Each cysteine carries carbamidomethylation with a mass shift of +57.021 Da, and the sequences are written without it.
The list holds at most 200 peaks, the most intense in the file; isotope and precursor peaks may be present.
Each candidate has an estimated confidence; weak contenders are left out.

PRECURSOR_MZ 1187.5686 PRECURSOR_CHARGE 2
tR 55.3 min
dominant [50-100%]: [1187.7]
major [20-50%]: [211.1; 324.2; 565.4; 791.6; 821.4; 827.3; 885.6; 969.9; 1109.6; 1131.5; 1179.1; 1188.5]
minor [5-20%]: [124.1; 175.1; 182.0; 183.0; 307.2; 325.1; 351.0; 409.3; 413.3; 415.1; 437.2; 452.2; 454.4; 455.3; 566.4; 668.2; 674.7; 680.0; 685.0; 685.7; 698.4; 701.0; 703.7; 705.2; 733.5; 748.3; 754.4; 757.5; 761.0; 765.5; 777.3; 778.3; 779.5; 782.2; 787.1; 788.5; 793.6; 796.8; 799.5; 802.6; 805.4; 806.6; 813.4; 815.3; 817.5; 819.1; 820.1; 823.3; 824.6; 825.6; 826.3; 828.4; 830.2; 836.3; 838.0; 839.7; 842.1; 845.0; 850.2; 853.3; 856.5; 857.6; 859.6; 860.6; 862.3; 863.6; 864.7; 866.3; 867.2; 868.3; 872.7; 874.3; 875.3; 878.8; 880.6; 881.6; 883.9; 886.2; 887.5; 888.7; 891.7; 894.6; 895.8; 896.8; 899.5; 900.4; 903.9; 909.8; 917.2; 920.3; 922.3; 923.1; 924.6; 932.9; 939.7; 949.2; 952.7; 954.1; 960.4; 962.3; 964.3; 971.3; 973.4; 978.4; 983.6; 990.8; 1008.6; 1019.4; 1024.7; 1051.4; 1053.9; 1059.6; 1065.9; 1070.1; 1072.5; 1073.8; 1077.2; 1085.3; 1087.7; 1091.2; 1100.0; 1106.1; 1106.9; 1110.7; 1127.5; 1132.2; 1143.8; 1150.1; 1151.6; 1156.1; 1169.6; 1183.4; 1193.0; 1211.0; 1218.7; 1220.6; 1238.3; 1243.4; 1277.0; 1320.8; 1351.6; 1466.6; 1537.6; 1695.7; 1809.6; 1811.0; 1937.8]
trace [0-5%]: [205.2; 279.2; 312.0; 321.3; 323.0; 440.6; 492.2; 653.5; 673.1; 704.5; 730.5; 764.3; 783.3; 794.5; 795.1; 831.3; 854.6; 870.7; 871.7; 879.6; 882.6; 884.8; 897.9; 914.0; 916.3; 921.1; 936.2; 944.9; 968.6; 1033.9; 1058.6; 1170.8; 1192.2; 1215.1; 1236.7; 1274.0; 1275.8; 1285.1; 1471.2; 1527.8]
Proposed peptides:
1. IPLIQNGTADLECGSTTNNAER, probability 99%
Chemical formula: C96H160N30O38S; Precursor error: -0.2 ppm; Explained intensity: 14%; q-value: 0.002; Precursor neutral mass: 2373.123 Da
Explained peaks: b3 = 324.2 | y21^2 = 1131.5 | b5 = 565.4 | b2 = 211.1 | y10 = 1109.6 | y7 = 805.4 | y1 = 175.1 | y16 = 1695.7 | y14 = 1537.6 | b4 = 437.2 | b5+i = 566.4 | y10+i = 1110.7 | y12 = 1351.6 | a4 = 409.3 | y13 = 1466.6 | y18 = 1937.8

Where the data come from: Digest: trypsin. Mass spectrometer: Orbitrap Fusion. Fragmentation method: HCD. Low-resolution MS/MS; allow 0.5 m/z on fragment masses.